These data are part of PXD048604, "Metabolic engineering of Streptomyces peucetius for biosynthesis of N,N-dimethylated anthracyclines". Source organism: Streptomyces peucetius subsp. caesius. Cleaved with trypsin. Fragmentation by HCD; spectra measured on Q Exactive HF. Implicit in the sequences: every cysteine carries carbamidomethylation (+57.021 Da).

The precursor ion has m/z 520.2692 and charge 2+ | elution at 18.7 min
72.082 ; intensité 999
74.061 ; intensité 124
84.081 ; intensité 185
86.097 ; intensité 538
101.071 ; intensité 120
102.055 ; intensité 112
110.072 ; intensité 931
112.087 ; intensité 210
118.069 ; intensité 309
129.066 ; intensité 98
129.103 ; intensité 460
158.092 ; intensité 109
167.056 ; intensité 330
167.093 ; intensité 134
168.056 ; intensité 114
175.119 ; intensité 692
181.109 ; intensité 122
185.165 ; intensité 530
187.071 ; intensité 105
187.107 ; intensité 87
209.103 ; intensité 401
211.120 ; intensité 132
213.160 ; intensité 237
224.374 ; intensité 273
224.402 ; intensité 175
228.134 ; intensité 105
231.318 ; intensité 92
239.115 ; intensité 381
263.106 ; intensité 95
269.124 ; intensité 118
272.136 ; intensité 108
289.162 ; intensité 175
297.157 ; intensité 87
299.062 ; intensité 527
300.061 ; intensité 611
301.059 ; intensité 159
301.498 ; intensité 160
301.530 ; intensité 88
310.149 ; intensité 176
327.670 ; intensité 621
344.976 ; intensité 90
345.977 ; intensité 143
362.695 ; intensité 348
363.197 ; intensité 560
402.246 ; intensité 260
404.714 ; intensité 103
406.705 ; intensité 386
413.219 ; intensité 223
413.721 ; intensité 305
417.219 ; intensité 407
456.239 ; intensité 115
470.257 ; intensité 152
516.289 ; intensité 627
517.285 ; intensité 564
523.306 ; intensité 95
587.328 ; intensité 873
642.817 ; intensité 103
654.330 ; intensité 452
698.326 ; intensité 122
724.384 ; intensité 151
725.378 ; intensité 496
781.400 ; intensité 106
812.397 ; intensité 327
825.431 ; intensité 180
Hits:
* AGVSAHDINR - 99%
Mods: none
Monoisotopic mass: 1038.5207 Da
Mass error: +3.1 ppm
Share of listed intensity explained: 35%
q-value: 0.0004
Organism: Streptomyces peucetius
Precursor neutral mass: 1038.524 Da
Fragment assignments:
- 72.082: V immonium
- 86.097: L/I immonium
- 101.071: a2
- 110.072: H immonium
- 112.087: R-17 immonium
- 129.066: b2
- 158.092: y1-17
- 175.119: y1
- 228.134: b3
- 272.136: y2-17
- 289.162: y2
- 297.157: b4-18
- 327.670: y5^2
- 402.246: y3
- 406.705: y7^2
- 456.239: y8^2
- 654.330: y5
- 812.397: y7
Further peaks fit a co-eluting peptide: VLTHAVGANR (2+), giving b2 213.160, y4 417.219, y5 516.289, y6 587.328, y7 724.384, y8 825.431